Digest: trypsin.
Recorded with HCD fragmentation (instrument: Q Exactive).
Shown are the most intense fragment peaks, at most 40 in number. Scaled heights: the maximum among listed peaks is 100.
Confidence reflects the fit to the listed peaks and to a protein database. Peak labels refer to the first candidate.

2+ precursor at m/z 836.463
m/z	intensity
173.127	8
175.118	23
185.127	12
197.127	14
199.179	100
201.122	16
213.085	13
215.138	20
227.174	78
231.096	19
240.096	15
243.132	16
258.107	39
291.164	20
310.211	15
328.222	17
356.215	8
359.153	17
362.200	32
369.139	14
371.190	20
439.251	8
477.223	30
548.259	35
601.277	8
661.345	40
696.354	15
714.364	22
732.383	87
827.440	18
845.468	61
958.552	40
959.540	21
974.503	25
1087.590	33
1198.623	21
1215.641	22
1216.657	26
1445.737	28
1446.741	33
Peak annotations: 291.164 y_3 +GSK | 362.200 y_4 +A | 477.223 y_5 +D | 548.259 y_6 +A | 661.345 y_7 +L | 732.383 y_8 +A | 845.468 y_9 +I | 958.552 y_10 +L | 1087.590 y_11 +E | 1215.641 y_12 +Q | 1445.737 y_14 +TE | 227.174 b_2 +IL | 328.222 b_3 +T | 714.364 b_6 +EQE | 827.440 b_7 +L | 1198.623 y_12-NH3 | 310.211 b_3-H2O | 439.251 b_4-H2O | 696.354 b_6-H2O | 199.179 a_2 | 185.127 internal IA | 197.127 internal LT-H2O | 213.085 internal TE-H2O | 215.138 internal LT | 231.096 internal TE | 240.096 internal EQ-H2O | 243.132 internal EL | 258.107 internal EQ | 356.215 internal ELI | 359.153 internal TEQ | 371.190 internal QEL | 1446.741 y_14+i
Putative peptide: ILTEQELIALADAGSK
Confidence: 99%
Modified residues: none | Bonds covered: 12 of 15 | Order taken from the database: G14-K16